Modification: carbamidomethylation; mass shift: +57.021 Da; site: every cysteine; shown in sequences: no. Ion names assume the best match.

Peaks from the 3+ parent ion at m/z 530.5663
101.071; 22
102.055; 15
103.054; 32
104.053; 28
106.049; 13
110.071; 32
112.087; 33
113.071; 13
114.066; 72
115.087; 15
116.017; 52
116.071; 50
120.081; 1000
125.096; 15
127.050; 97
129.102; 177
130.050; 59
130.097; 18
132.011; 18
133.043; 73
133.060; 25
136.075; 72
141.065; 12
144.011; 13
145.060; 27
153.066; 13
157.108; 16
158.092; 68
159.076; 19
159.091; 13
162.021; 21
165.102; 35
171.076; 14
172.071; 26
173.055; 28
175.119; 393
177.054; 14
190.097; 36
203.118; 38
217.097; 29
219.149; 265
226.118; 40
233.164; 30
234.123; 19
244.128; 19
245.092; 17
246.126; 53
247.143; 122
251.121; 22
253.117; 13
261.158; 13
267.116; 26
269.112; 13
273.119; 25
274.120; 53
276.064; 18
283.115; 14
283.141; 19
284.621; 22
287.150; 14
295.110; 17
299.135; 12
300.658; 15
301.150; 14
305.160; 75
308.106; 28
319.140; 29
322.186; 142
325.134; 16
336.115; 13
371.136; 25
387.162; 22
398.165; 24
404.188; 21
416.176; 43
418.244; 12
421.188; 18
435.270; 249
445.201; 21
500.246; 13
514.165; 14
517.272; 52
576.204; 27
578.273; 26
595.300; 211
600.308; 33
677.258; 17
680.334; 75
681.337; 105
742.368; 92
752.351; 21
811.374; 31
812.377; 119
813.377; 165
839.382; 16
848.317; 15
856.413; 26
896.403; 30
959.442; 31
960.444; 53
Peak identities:
mz,ion
112.09,imm(R-NH3)
120.08,imm(F)
133.04,imm(C(cam))
141.07,int. TG-H2O
145.06,a2
157.11,y1-H2O
158.09,y1-NH3
159.08,int. TG
172.07,int. GN
173.06,b2
175.12,y1
233.16,int. LF-CO
244.13,int. DK
246.13,int. CL-CO
261.16,int. LF
273.12,int. TGN
274.12,int. CL
276.06,int. DC
283.14,b3-H2O
301.15,b3
305.16,y2-NH3
308.11,int. FC
319.14,int. GNF
322.19,y2
398.17,b4-H2O
416.18,b4
418.24,y3-NH3
421.19,int. FCL
435.27,y3
576.20,b5
578.27,y4-NH3
595.30,y4
677.26,b6
742.37,y5
839.38,y6-NH3
848.32,b8
856.41,y6
896.40,y7-NH3
Ranking:
1. GDKDCTGNFCLFR [confident, 99%]
Modified residues: only the fixed ones; Formula: C66H100N20O22S2; Theoretical neutral mass: 1588.6762 Da; Error: +0.5 ppm; Cleavages seen: 11 of 12; Order not shown by the fragments: G1-D2

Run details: Sample organism: Rattus norvegicus. Conditions of this sample: method: nanoLC-MS/MS, data-dependent acquisition, label-free. The peptides result from digestion with trypsin.